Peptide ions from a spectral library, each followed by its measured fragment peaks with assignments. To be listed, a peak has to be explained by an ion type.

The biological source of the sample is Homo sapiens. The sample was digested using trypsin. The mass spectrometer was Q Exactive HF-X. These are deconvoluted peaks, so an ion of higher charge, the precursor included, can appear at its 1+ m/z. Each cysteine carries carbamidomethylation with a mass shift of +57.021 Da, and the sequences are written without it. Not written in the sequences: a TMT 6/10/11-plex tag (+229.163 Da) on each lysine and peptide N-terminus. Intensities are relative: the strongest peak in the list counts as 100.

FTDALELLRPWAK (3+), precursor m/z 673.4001
102.055 4 imm. E
112.087 2 imm. R-NH3
120.081 20 imm. F
159.092 7 imm. W
230.170 48 cleaved tag
349.244 4 a1
365.726 2 y4²⁺
376.275 38 y1
377.238 8 b1
447.312 12 y2
478.287 2 b2
593.313 17 b3
633.392 5 y3
664.350 11 b4
730.445 27 y4
777.435 9 b5
869.520 7 y5-NH3
906.477 17 b6
1019.562 7 b7
1112.714 12 y7
1241.760 2 y8
1260.757 2 a9
1288.745 8 b9
1425.878 19 y10
1540.905 2 y11
1641.952 9 y12
2018.185 100 p
Estimated confidence: very strong, 99%

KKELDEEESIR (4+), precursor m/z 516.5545
102.055 3 imm. E
112.087 1 imm. R-NH3
158.092 3 y1-NH3
175.119 13 y1
230.170 11 cleaved tag
375.235 5 y3
504.277 4 y4
559.433 2 a1
587.427 1 b1
633.320 3 y5
744.351 1 y6-H2O
762.363 7 y6
877.389 2 y7
916.691 1 a2
990.475 2 y8
1045.733 4 a3
1073.728 7 b3
1186.813 1 b4
1301.839 26 b5
1402.886 3 a6
1430.881 7 b6
1476.775 1 y10
1531.931 4 a7
1559.923 13 b7
1660.972 5 a8
1688.967 14 b8
1748.013 1 a9
1757.989 5 b9-H2O
1776.000 8 b9
2063.194 100 p
Estimated confidence: very strong, 99%